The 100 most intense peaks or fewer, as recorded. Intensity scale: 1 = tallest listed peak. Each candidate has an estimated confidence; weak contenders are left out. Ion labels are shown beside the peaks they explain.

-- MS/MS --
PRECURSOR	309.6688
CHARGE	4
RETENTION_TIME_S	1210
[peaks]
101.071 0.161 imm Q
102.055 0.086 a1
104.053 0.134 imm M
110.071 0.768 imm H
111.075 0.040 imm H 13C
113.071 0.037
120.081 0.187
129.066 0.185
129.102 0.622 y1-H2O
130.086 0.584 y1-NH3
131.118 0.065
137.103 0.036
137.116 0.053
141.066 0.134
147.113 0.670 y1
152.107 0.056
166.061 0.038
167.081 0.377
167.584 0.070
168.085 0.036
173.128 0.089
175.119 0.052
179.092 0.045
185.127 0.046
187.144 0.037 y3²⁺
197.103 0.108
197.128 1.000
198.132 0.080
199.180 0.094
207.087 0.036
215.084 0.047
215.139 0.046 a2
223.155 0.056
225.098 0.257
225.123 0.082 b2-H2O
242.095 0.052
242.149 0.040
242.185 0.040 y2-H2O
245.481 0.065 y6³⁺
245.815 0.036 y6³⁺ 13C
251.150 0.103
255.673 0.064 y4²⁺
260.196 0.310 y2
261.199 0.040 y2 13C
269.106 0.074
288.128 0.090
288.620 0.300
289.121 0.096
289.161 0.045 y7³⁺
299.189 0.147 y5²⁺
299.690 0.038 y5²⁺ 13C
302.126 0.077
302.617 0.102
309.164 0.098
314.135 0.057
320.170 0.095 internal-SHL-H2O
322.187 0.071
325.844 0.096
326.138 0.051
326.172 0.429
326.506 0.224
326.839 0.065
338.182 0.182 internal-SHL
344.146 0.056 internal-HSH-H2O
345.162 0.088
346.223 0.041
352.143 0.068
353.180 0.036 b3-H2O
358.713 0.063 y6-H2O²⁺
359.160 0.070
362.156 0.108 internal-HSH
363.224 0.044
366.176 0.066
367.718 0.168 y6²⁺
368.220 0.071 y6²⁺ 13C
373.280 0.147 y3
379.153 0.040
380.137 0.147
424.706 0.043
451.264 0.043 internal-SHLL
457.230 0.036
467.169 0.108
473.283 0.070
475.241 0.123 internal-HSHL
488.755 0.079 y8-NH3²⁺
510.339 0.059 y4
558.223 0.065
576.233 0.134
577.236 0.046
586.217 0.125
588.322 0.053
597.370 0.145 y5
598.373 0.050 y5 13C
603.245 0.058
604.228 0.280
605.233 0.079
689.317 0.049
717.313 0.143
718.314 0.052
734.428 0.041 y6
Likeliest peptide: ELQMHSHLLK
Confidence in the match: high
Elemental formula: C54H90N16O15S
Theoretical neutral mass: 1234.6492 Da
Precursor mass error: -2.5 ppm
Neutral mass: 1234.646 Da

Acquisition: organism=Homo sapiens. Conditions of this sample: strain: HEK293; material: cells; extract: total proteome; method: SILAC labelling; fraction: 06. For digestion, trypsin was used. Fragmented by HCD.